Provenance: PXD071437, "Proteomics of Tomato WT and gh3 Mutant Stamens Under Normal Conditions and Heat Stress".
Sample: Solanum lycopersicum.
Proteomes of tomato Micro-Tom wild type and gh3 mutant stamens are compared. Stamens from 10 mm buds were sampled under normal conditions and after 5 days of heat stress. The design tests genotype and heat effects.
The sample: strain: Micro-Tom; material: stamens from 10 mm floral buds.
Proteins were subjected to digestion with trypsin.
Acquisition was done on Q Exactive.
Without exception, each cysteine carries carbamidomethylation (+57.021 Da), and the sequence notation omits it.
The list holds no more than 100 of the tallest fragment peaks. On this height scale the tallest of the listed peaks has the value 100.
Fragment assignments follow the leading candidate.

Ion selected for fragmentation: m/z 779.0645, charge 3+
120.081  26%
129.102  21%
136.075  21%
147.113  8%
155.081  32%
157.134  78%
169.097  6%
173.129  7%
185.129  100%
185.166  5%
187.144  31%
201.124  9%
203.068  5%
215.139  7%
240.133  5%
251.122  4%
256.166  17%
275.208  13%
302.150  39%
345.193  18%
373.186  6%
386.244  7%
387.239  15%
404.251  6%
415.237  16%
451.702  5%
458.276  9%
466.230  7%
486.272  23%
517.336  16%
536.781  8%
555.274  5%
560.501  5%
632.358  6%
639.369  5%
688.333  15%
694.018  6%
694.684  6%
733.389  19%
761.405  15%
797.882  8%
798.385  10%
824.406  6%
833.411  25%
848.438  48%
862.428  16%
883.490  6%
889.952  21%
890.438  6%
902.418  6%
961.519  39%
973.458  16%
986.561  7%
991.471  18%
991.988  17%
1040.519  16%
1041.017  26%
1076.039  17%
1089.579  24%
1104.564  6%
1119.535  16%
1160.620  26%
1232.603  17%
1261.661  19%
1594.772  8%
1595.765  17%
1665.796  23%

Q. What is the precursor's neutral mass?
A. The neutral mass is 2334.172 Da, from (m/z − 1.00728) × 3.

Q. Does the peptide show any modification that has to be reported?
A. No, nothing to report.

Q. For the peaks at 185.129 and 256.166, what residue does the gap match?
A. The gap amounts to 71.037; the matching residue is alanine (A) at residue mass 71.037.

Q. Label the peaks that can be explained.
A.
m/z 147.113: y1
m/z 275.208: y2
m/z 404.251: y3
m/z 517.336: y4
m/z 632.358: y5
m/z 761.405: y6
m/z 848.438: y7
m/z 961.519: y8
m/z 1089.579: y9
m/z 1160.620: y10
m/z 1261.661: y11
m/z 1594.772: y14
m/z 797.882: y14²⁺
m/z 1665.796: y15
m/z 833.411: y15²⁺
m/z 889.952: y16²⁺
m/z 991.988: y18²⁺
m/z 1040.519: y19²⁺
m/z 694.018: y19³⁺
m/z 1076.039: y20²⁺
m/z 185.129: b2
m/z 256.166: b3
m/z 129.102: y1-H2O
m/z 386.244: y3-H2O
m/z 536.781: y9-NH3²⁺
m/z 688.333: y12-NH3²⁺
m/z 824.406: y15-H2O²⁺
m/z 157.134: a2
m/z 155.081: int PG
m/z 169.097: int AP
m/z 173.129: int LS-CO
m/z 201.124: int LS
m/z 203.068: int SD
m/z 302.150: int PGF
m/z 373.186: int APGF
m/z 415.237: int PGFI
m/z 486.272: int PGFIA
m/z 120.081: immonium F
m/z 798.385: y14²⁺ isotope
m/z 1041.017: y19²⁺ isotope

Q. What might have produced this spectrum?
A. AIAPGFIASDMTAQLSEDIEKK (high, 99%)